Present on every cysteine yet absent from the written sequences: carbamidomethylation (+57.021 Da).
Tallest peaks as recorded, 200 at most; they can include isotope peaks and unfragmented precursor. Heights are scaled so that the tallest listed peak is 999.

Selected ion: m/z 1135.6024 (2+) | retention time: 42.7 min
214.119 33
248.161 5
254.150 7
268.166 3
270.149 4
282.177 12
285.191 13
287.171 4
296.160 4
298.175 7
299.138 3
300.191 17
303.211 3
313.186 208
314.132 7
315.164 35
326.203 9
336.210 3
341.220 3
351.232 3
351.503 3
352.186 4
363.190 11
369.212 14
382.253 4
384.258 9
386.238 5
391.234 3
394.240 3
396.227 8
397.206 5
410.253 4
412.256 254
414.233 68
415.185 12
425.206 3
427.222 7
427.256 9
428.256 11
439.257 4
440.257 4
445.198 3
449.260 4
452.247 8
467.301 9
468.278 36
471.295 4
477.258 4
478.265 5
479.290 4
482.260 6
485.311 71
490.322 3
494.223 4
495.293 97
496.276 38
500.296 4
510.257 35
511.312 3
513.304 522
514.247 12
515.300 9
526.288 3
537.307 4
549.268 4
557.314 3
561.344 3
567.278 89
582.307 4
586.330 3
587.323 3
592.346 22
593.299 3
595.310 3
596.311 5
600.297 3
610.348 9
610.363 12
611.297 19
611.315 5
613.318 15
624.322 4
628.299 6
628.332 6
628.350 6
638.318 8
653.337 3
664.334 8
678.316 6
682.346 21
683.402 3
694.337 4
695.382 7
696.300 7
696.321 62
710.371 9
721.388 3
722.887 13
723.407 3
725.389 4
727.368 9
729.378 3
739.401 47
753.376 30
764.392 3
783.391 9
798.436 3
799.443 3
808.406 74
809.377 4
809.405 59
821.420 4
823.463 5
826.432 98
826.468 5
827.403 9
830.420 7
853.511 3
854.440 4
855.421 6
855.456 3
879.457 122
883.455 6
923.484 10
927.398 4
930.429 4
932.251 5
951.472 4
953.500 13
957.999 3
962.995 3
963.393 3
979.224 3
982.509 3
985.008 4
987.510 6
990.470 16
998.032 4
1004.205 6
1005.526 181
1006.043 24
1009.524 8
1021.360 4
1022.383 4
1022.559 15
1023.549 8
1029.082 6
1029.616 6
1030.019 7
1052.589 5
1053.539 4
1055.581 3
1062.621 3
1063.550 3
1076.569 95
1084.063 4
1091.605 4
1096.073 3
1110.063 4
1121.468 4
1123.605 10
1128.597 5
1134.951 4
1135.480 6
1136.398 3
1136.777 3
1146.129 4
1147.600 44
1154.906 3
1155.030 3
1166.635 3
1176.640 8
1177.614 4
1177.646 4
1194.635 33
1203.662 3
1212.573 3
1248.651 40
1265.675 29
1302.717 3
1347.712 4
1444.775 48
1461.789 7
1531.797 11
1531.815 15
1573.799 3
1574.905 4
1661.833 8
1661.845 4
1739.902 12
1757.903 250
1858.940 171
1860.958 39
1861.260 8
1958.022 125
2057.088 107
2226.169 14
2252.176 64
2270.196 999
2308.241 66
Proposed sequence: NVVVTPESPVTAAPVLEGFDTK
Posterior probability: 0.99
Mods: none; Chemical formula: C102H164N24O34; Intensity explained: 77%; Bonds covered: 18 of 21; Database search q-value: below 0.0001; Source protein: ABC transporter ATP-binding protein (CCNA_00188, A0A0H3C4N4); Precursor neutral mass: 2269.190 Da; Residues whose order the peaks leave open: N1-V2, P14-V15, T21-K22
Fragment ions:
| m/z | ion |
|---|---|
| 214.119 | b2 |
| 248.161 | y2 |
| 268.166 | internal APV |
| 285.191 | a3 |
| 296.160 | b3-17 |
| 298.175 | internal VTP |
| 300.191 | internal VVT |
| 313.186 | b3 |
| 363.190 | y3 |
| 369.212 | internal PVTA |
| 384.258 | a4 |
| 394.240 | b4-18 |
| 412.256 | b4 |
| 415.185 | internal TPES |
| 427.222 | internal VTPE |
| 439.257 | internal PVLE |
| 485.311 | a5 |
| 495.293 | b5-18 |
| 496.276 | b5-17 |
| 510.257 | y4 |
| 513.304 | b5 |
| 537.307 | internal PVTAAP |
| 549.268 | y5-18 |
| 567.278 | y5 |
| 592.346 | b6-18 |
| 610.363 | b6 |
| 678.316 | y6-18 |
| 696.321 | y6 |
| 721.388 | b7-18 |
| 722.887 | y14^2 |
| 739.401 | b7 |
| 798.436 | a8 |
| 799.443 | a8 M+1 |
| 826.432 | b8 |
| 879.457 | y17^2 |
| 923.484 | b9 |
| 987.510 | y9-18 |
| 1005.526 | y9 |
| 1022.559 | b10 |
| 1076.569 | y10 |
| 1123.605 | b11 |
| 1147.600 | y11 |
| 1176.640 | b12-18 |
| 1177.614 | b12-17 |
| 1177.646 | b12-18 M+1 |
| 1194.635 | b12 |
| 1248.651 | y12 |
| 1265.675 | b13 |
| 1347.712 | y13 |
| 1444.775 | y14 |
| 1461.789 | b15 |
| 1531.797 | y15 |
| 1739.902 | y17-18 |
| 1757.903 | y17 |
| 1858.940 | y18 |
| 1958.022 | y19 |
| 2057.088 | y20 |
| 2270.196 | p |

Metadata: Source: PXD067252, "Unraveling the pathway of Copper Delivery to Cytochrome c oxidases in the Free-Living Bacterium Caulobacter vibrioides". The sample originates from Caulobacter vibrioides NA1000. The sample: strain: NA1000; material: whole cells. Protease used: trypsin. Spectra were acquired on timsTOF Pro.